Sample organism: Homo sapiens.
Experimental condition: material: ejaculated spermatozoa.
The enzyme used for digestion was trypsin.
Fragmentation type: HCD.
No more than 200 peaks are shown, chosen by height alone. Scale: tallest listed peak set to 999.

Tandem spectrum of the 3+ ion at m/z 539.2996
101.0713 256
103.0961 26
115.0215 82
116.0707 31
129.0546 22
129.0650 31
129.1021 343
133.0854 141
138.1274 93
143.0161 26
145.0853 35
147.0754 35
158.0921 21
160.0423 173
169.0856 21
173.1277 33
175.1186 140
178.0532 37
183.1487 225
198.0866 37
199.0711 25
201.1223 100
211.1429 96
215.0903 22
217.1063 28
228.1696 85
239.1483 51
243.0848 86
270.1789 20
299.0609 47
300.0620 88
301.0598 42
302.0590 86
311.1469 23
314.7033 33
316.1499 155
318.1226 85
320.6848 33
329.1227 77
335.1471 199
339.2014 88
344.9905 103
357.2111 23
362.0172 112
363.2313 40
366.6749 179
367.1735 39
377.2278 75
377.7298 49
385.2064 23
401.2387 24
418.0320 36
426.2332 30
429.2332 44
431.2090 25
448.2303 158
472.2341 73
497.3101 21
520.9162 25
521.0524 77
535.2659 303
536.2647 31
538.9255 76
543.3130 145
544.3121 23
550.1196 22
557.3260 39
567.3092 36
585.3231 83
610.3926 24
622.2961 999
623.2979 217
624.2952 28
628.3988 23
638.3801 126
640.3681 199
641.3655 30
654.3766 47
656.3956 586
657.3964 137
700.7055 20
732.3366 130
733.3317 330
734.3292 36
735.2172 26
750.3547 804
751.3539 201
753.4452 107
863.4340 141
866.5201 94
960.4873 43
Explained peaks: 175.1186 y1 +R, 335.1471 y2 +C(+57.02), 448.2303 y3 +L, 535.2659 y4 +S, 622.2961 y5 +S, 750.3547 y6 +Q, 863.4340 y7 +I, 960.4873 y8 +P, 228.1696 b2 +VK, 543.3130 b5 +SID, 656.3956 b6 +L, 753.4452 b7 +P, 377.2278 b7++, 866.5201 b8 +I, 158.0921 y1-NH3, 318.1226 y2-NH3, 431.2090 y3-NH3, 732.3366 y6-H2O, 733.3317 y6-NH3, 366.6749 y6-H2O++, 472.2341 y8-NH3++, 211.1429 b2-NH3, 638.3801 b6-H2O, 628.3988 a6, 173.1277 int(SI-CO), 201.1223 int(SI), 316.1499 int(SID), 339.2014 int(PIQ), 426.2332 int(PIQS), 429.2332 int(SIDL), 101.0713 imm Q, 367.1735 y6-H2O++ isotope, 377.7298 b7++ isotope, 536.2647 y4 isotope, 544.3121 b5 isotope, 623.2979 y5 isotope, 657.3964 b6 isotope, 734.3292 y6-NH3 isotope, 751.3539 y6 isotope
Peptide: VKSIDLPIQSSLC(+57.02)R (98%)
PTMs: carbamidomethylation on C13; Calculated mass: 1614.8763 Da; Mass error: +0.4 ppm; Bond coverage: 10 of 13; Protein match: Heat shock 70 kDa protein 4L (HSPA4L, O95757); Observed mass: 1614.877 Da